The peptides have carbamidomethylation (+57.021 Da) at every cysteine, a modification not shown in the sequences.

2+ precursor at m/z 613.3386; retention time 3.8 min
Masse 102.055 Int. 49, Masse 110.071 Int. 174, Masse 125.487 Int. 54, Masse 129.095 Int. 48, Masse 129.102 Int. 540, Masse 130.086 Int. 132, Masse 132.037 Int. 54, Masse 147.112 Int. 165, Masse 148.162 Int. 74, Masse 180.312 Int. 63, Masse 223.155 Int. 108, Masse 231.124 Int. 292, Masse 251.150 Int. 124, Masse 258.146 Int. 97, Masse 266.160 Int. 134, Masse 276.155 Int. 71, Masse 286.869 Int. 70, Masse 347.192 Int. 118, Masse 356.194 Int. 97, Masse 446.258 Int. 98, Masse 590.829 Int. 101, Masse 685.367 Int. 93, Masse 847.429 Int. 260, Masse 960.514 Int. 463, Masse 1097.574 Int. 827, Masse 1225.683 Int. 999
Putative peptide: KHINTWVAEK
Estimated probability: 99%
Mods: none
Formula: C56H88N16O15
Backbone bonds with an ion: 7 of 9
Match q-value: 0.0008
Precursor neutral mass: 1224.663 Da
Order not shown by the fragments: N4-W6
Matched peaks:
immonium E 102.055
immonium H 110.071
y1-H2O 129.102
y1-NH3 130.086
y1 147.112
int(HI-CO) 223.155
int(HI) 251.150
y2-H2O 258.146
b2 266.160
y2 276.155
y3 347.192
y4 446.258
y7 847.429
y8 960.514
y9 1097.574

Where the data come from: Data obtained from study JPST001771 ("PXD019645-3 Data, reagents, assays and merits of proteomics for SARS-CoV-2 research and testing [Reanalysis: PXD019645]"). The sample: material: cells. Protein digestion was performed with trypsin. Note that the instrument was Orbitrap Fusion Lumos.